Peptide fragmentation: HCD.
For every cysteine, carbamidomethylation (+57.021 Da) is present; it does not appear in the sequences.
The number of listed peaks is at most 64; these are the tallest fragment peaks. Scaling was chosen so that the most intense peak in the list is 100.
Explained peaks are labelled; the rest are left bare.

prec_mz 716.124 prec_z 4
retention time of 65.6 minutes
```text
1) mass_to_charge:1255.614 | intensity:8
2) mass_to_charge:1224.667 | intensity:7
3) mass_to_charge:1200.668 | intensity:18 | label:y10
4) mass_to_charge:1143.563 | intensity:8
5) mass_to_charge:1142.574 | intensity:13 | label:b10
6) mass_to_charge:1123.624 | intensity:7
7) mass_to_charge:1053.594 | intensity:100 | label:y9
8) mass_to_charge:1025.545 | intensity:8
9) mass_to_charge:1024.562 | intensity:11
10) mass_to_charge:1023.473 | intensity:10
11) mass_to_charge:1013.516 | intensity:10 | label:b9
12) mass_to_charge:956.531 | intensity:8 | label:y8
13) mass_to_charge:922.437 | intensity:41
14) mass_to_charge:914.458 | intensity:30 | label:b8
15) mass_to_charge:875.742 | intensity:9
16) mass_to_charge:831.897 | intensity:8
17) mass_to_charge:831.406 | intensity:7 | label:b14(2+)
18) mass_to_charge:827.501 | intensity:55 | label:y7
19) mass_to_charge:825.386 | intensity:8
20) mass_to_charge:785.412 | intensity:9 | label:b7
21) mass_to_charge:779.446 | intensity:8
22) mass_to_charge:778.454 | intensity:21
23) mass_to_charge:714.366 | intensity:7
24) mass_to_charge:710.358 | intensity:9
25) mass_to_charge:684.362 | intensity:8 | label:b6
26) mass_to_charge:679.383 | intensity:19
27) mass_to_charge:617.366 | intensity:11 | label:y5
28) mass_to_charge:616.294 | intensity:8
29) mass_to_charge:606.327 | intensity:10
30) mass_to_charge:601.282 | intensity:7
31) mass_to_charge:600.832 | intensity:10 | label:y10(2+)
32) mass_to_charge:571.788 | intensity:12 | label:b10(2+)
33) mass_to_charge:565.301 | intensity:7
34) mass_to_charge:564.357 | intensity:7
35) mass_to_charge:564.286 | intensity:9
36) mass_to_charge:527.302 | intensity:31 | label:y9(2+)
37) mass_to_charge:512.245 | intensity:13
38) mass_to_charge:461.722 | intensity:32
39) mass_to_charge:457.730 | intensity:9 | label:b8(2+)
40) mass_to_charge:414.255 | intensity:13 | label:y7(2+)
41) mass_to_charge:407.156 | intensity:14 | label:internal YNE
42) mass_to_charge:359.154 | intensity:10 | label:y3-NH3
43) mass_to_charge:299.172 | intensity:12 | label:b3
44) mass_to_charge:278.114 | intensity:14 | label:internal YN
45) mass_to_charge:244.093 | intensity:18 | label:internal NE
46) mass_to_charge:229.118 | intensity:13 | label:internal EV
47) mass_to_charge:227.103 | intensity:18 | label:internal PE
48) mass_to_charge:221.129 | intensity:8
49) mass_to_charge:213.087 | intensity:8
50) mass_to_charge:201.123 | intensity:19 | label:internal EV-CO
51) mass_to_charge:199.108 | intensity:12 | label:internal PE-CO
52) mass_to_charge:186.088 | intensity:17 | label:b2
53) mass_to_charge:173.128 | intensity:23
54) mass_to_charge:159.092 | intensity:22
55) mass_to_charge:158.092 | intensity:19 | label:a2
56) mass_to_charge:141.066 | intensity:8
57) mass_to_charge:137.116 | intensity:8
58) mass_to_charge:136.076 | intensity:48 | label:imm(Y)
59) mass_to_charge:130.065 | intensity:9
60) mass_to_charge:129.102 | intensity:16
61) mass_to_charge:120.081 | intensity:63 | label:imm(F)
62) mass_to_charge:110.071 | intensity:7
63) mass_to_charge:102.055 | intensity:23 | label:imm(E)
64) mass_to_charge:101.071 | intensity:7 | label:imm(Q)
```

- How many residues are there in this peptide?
  Peptide length = 24 residues.

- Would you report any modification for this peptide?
  No modification to report.

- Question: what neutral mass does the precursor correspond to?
  Evaluating 4 × (m/z − 1.00728) gives 2860.467 Da.

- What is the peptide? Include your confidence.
  NALKQETEVELYNEFPEPIKLDKN (0.99)

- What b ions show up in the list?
  b2, b3, b6, b7, b8, b9, b10 and b14.

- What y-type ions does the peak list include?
  y5, y7, y8, y9 and y10.

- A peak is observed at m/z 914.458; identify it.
  Identity of m/z 914.458: b8 - the first 8 residues (NALKQETE), charge 1+.